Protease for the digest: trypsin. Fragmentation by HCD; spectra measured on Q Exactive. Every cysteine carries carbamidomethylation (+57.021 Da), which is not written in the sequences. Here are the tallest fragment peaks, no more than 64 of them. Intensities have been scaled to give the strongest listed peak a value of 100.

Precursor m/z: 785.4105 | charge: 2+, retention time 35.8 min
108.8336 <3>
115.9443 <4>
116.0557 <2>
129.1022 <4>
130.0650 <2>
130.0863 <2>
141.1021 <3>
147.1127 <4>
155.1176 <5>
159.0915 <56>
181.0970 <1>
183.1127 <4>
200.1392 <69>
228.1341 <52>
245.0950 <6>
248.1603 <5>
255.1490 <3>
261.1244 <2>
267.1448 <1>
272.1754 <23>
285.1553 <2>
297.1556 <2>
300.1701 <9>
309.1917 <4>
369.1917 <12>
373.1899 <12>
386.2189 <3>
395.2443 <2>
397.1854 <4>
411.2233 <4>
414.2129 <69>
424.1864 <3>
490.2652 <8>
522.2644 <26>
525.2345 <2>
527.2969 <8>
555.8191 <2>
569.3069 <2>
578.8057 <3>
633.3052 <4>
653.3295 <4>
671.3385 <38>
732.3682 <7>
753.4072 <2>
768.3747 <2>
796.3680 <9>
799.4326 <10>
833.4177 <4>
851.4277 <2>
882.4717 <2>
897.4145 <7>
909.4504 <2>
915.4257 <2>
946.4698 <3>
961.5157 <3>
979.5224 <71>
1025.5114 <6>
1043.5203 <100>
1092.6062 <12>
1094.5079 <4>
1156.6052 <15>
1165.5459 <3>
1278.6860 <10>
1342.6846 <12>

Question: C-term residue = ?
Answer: K, lysine.

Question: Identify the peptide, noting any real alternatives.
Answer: NIWIPM(ox)KPYYTK
Match confidence: 0.99
Other candidates: none in contention

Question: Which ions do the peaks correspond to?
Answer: 129.1022 = y1-H2O, 130.0863 = y1-NH3, 147.1127 = y1, 159.0915 = W immonium, 200.1392 = a2, 228.1341 = b2, 245.0950 = internal PM(ox), 248.1603 = y2, 261.1244 = internal PY, 272.1754 = internal IW-CO, 300.1701 = internal IW, 373.1899 = internal PM(ox)K, 386.2189 = a3, 397.1854 = b3-NH3, 411.2233 = y3, 414.2129 = b3, 424.1864 = internal PYY, 490.2652 = y8-CH4SO^2, 522.2644 = y8^2, 525.2345 = internal PYYT, 527.2969 = b4, 578.8057 = y9^2, 633.3052 = internal PM(ox)KPY, 653.3295 = y5-H2O, 671.3385 = y5, 753.4072 = p-CH4SO^2, 796.3680 = internal PM(ox)KPYY, 799.4326 = y6, 882.4717 = y7-CH4SO, 946.4698 = y7, 979.5224 = y8-CH4SO, 1025.5114 = y8-H2O, 1043.5203 = y8, 1092.6062 = y9-CH4SO, 1156.6052 = y9, 1278.6860 = y10-CH4SO, 1342.6846 = y10

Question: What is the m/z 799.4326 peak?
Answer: Peak at m/z 799.4326, assigned y6: the last 6 residues (KPYYTK), charge 1+.

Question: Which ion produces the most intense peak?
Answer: You are looking at y8 at m/z 1043.5203, which corresponds to the last 8 residues (PMKPYYTK), charge 1+.

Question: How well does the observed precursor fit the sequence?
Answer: The calculated m/z is 785.4103, so the error is +0.2 ppm.